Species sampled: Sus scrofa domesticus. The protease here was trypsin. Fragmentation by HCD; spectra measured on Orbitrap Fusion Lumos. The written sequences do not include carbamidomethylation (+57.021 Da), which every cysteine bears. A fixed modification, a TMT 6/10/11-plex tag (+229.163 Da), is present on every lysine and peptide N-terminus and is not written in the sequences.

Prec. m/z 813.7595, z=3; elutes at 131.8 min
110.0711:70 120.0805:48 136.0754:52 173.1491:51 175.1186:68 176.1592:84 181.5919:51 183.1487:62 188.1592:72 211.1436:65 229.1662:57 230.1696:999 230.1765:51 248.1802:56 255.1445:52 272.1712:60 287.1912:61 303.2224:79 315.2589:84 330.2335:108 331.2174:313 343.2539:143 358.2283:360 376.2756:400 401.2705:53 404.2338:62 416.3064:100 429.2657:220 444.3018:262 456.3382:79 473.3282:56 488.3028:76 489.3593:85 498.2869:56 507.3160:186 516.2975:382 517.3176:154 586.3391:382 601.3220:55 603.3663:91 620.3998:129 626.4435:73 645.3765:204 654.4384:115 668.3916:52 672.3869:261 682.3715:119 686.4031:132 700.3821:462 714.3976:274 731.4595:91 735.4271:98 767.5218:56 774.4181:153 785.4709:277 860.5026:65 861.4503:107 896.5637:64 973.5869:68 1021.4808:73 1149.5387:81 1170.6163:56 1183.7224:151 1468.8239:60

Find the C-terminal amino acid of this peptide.
K (lysine).

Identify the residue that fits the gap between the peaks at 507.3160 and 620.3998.
The gap comes to 113.0838. The residue that fits is leucine or isoleucine (L/I), residue mass 113.0841.

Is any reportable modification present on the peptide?
Modifications to report: none.

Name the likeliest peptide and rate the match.
SSLQESCQISQNLDIMK
Conf.: secure, 99%

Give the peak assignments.
230.1696 (cleaved tag), 376.2756 (y1), 404.2338 (b2), 507.3160 (y2), 517.3176 (b3), 620.3998 (y3), 645.3765 (b4), 735.4271 (y4), 774.4181 (b5), 861.4503 (b6), 1021.4808 (b7), 1149.5387 (b8)
Probable second peptide in the scan: TLPLLENQIK [z=2] - 444.3018 (b2), 489.3593 (y2), 654.4384 (b4), 731.4595 (y4), 767.5218 (b5), 860.5026 (y5), 896.5637 (b6), 973.5869 (y6), 1183.7224 (y8)